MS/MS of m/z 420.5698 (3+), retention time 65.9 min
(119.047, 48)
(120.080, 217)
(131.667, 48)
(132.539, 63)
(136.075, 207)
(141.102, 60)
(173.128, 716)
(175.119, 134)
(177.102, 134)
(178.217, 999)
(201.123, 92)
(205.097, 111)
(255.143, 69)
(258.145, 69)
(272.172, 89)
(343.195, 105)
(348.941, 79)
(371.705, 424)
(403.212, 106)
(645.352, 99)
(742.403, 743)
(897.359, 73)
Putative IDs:
1. SLGFLPK[GG]MPR [0.99]
Elemental formula: C57H94N16O14S; Theoretical neutral mass: 1258.6856 Da; Intensity explained: 64%
Marked peaks: 120.080 = imm(F); 173.128 = a2+; 175.119 = y1+; 177.102 = internal GF-CO; 201.123 = b2+; 205.097 = internal GF; 255.143 = y2-NH3+; 258.145 = b3+; 272.172 = y2+; 371.705 = y5++; 403.212 = y3+; 645.352 = y4+; 742.403 = y5+

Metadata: The biological material was derived from Homo sapiens. Experimental condition: strain: HEK293T; material: cells; genotype: mysterin RING finger and ATPase mutant (H4014N/K2426A/K2775A) overexpression; extract: K-ε-GG ubiquitin remnant peptide enrichment. The proteins were cleaved with trypsin. Setup: Orbitrap Fusion Lumos, HCD.